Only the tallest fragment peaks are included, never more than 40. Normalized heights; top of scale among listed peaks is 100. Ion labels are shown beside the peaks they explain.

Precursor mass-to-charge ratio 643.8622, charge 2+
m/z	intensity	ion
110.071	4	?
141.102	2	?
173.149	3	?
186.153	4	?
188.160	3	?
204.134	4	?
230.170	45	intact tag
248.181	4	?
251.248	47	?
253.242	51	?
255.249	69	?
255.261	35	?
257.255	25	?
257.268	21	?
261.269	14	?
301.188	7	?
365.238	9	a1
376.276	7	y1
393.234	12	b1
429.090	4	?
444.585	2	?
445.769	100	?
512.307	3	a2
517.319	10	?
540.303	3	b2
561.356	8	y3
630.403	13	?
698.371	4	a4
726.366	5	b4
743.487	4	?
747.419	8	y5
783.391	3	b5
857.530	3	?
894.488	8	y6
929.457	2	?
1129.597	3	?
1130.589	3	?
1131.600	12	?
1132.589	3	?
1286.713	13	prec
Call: (tmt)-YFGEGQK(tmt) - 0.90
Mods: a TMT 6/10/11-plex tag on the N-terminus and a TMT 6/10/11-plex tag on K7
Calculated monoisotopic mass: 1285.7072 Da
Mass error: +2.0 ppm
Backbone bonds with an ion: 5 of 6
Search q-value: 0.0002
Protein: Cytochrome P450, family 2, subfamily AD, polypeptide 3 (A0A3Q2DMK4)
Protein's organism: Cyprinodon variegatus
Stretches of unproven order: G3-E4

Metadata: The sample under study is from Cyprinodon variegatus. Recorded for this sample: run type: fraction series; material: liver; sex: male; TMT mix: 5 ethinyl estradiol 100 ng/L pools and 5 solvent control (DMSO) pools; time: 7 days exposure. The proteins had been digested by trypsin. The instrument in this experiment was LTQ Orbitrap Elite.